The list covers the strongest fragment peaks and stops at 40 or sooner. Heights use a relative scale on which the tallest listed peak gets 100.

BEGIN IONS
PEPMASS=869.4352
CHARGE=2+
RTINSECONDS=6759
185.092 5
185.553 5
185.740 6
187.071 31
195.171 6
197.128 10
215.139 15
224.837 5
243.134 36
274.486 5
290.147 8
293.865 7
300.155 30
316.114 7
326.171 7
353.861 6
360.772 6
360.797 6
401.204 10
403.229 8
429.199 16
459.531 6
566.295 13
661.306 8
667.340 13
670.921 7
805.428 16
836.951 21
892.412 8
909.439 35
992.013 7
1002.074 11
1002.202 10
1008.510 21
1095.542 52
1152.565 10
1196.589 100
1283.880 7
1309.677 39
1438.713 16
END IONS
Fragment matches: 290.15 = y2 +DR | 403.23 = y3 +L | 566.30 = y4 +Y | 667.34 = y5 +T | 909.44 = y7 +NQ | 1008.51 = y8 +V | 1095.54 = y9 +S | 1196.59 = y10 +T | 1309.68 = y11 +I | 1438.71 = y12 +E | 187.07 = b2 +GE | 300.16 = b3 +L | 429.20 = b4 +E | 892.41 = y7-17 | 401.20 = a4 | 197.13 = internal IT-18 | 215.14 = internal IT | 243.13 = internal EL
Best hit: GELEITSVNQTYLDR, 99%
Mods: none; Molecular formula: C74H120N20O28; Calculated mass: 1736.8581 Da; Precursor error: -1.3 ppm; Bond coverage: 11 of 14; Protein match: Glucose-1-phosphate thymidylyltransferase (rfbA, Q8KFM1); Position in protein: 196-210; Protein's organism: Chlorobaculum tepidum; Order not fixed by the main ion series: G1-E2, N9-Q10, D14-R15

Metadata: This sample is of Chlorobaculum tepidum TLS origin. Recorded for this sample: material: whole cell lysate; time: 20 hours post incubation. Digestion: trypsin. Fragmentation mode: HCD.